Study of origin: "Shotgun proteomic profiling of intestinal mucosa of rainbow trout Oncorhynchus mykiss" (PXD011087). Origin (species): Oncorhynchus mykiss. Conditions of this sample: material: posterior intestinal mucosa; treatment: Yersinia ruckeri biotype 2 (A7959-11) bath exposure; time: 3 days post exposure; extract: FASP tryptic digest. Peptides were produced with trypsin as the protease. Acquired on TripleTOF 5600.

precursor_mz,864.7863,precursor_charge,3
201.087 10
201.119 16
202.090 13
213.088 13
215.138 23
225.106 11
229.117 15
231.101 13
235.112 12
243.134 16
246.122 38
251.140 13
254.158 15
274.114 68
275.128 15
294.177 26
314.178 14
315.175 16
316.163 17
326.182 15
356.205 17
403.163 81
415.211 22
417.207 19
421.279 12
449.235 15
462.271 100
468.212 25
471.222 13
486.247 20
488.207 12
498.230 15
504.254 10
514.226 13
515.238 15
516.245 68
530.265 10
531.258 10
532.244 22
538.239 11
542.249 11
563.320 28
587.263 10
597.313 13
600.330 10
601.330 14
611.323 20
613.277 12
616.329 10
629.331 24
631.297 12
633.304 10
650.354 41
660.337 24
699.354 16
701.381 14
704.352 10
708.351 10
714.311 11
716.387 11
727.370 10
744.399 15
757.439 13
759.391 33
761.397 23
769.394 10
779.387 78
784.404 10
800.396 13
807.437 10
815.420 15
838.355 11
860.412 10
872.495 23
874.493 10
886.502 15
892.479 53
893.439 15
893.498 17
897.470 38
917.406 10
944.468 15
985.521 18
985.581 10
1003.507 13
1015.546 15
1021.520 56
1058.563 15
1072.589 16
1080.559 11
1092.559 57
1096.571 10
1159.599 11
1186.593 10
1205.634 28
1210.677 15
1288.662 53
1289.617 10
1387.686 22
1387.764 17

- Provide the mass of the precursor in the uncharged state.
  Taking the proton mass 1.00728 off the m/z and then multiplying by 3 gives 2591.337 Da.

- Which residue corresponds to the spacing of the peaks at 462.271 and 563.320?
  The spacing comes out at 101.049. That corresponds to threonine (T), residue mass 101.048.

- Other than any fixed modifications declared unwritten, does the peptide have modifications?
  None.

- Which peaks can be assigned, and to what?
  294.177 -> y2, 462.271 -> y4, 563.320 -> y5, 650.354 -> y6, 779.387 -> y7, 892.479 -> y8, 1021.520 -> y9, 1092.559 -> y10, 1205.634 -> y11, 274.114 -> b2, 403.163 -> b3, 516.245 -> b4, 629.331 -> b5, 757.439 -> b6, 1058.563 -> b9, 1159.599 -> b10, 1288.662 -> b11, 1015.546 -> b18 2+, 761.397 -> y7-H2O, 1003.507 -> y9-H2O, 759.391 -> y14-NH3 2+, 498.230 -> b4-H2O, 611.323 -> b5-H2O, 893.498 -> b8-H2O, 246.122 -> a2, 201.087 -> internal-AE, 215.138 -> internal-EL-CO, 229.117 -> internal-EV, 243.134 -> internal-EL, 532.244 -> internal-PGFTE

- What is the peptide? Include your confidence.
  SWELLKPGFTEVLAELESTPAFK [99%]

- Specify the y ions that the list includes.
  y2, y4, y5, y6, y7, y8, y9, y10 and y11.

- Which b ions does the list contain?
  b2, b3, b4, b5, b6, b9, b10, b11 and b18.